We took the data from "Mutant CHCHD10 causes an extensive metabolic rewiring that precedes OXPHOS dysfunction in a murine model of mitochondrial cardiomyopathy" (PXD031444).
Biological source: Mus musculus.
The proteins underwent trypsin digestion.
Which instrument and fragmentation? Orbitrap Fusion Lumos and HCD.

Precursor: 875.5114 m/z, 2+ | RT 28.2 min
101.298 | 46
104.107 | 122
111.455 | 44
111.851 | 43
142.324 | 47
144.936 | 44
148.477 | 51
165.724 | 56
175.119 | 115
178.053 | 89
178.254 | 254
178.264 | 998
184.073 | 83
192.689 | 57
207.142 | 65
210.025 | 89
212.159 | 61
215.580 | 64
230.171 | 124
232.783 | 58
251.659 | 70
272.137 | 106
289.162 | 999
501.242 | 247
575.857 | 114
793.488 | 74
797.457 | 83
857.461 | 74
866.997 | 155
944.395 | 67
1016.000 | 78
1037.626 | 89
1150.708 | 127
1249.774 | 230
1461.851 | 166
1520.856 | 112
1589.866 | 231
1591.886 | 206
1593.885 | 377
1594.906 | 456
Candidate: [TMTpro]-NGK[TMTpro]ELVPDNR (0.99)
PTMs: a TMTpro tag on the N-terminus and a TMTpro tag on K3; Monoisotopic mass: 1749.0030 Da; Precursor error: +3.0 ppm; Source protein: Myosin-binding protein C, cardiac-type (Mybpc3, O70468); Residues: 576-585; Organism: Mus musculus
Matched peaks: 175.119 is y1 | 272.137 is y2-NH3 | 289.162 is y2 | 501.242 is y4 | 575.857 is b5^2 | 866.997 is p-NH3^2 | 1037.626 is b4 | 1150.708 is b5 | 1249.774 is b6 | 1461.851 is b8